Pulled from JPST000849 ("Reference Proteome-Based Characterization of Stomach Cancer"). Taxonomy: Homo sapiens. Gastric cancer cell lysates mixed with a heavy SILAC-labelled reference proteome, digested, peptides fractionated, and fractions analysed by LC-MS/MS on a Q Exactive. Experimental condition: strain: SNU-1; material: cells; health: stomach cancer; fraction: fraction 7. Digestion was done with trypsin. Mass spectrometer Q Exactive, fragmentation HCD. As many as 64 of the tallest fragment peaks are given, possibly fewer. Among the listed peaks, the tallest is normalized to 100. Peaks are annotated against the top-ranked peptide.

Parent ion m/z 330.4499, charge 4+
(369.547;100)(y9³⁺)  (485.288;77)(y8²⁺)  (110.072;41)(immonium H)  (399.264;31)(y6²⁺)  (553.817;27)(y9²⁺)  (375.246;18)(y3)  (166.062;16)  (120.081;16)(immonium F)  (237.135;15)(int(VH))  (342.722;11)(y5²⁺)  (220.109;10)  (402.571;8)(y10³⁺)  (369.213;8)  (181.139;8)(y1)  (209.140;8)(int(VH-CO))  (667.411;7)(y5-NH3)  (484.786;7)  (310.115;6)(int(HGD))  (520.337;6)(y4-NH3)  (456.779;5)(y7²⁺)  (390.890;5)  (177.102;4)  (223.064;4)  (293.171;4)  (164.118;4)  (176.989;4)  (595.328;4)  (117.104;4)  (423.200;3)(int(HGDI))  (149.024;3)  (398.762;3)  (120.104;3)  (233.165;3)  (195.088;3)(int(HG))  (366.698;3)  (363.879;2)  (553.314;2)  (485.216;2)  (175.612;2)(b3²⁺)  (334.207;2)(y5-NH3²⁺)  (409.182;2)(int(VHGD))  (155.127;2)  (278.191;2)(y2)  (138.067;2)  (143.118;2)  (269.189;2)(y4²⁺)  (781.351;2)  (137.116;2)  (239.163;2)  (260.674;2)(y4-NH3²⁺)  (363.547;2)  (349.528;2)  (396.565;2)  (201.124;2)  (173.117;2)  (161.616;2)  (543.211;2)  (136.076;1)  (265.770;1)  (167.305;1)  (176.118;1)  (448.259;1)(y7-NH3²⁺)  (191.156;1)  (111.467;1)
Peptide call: LVHGDIFR(+6.02)PPR(+6.02)
P(correct): 99%
Next best: -
Modified residues: a heavy SILAC label on R8 and a heavy SILAC label on R11
Elemental formula: C48[13C]12H95N19O14
Theoretical neutral mass: 1317.7708 Da
Precursor error: -0.3 ppm
Intensity explained: 76%
Bonds covered: 10 of 10
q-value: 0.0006